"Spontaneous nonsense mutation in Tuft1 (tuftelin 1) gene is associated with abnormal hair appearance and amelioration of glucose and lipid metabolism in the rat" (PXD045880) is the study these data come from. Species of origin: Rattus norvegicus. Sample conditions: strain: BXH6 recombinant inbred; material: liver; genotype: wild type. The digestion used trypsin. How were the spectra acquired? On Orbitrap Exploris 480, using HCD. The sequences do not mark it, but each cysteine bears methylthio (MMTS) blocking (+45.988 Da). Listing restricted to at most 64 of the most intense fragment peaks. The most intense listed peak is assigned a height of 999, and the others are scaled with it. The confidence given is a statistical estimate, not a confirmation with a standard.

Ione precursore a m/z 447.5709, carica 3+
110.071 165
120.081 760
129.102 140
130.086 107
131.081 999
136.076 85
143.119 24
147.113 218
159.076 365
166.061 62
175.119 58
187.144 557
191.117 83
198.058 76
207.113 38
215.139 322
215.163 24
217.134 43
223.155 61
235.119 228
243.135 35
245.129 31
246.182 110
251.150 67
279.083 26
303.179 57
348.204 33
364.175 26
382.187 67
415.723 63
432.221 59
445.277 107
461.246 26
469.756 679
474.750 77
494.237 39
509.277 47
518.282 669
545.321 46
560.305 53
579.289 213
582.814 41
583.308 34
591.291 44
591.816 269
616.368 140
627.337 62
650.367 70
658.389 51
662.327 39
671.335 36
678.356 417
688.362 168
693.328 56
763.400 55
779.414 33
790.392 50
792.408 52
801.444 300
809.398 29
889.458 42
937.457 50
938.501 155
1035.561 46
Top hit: SAFPHLQDAQVK [99%]
Modifications: none
Elemental formula: C60H93N17O18
Calculated mass: 1339.6884 Da
Precursor mass error: +1.8 ppm
Matched intensity: 68%
Cleavages seen: 10 of 11
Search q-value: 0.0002
Residues whose order the peaks leave open: A9-Q10
Fragment ions:
- 131.081: a2
- 120.081: Imm-F
- 469.756: y8++
- 518.282: y9++
- 159.076: b2
- 801.444: y7
- 591.816: y10++
- 235.119: int(PH)
- 147.113: y1
- 688.362: y6
- 110.071: Imm-H
- 938.501: y8
- 129.102: y1-H2O
- 246.182: y2
- 130.086: y1-NH3
- 445.277: y4
- 382.187: int(FPH)
- 251.150: int(HL)
- 627.337: y11++
- 223.155: int(HL-CO)
- 560.305: y5
- 509.277: y9-H2O++
- 1035.561: y9
- 591.291: int(PHLQD)
- 217.134: int(FP-CO)
- 582.814: y10-H2O++
- 662.327: int(PHLQDA)
- 494.237: int(HLQD)
- 671.335: y6-NH3
- 583.308: y10-NH3++
- 348.204: int(PHL)
- 245.129: int(FP)
- 461.246: y8-NH3++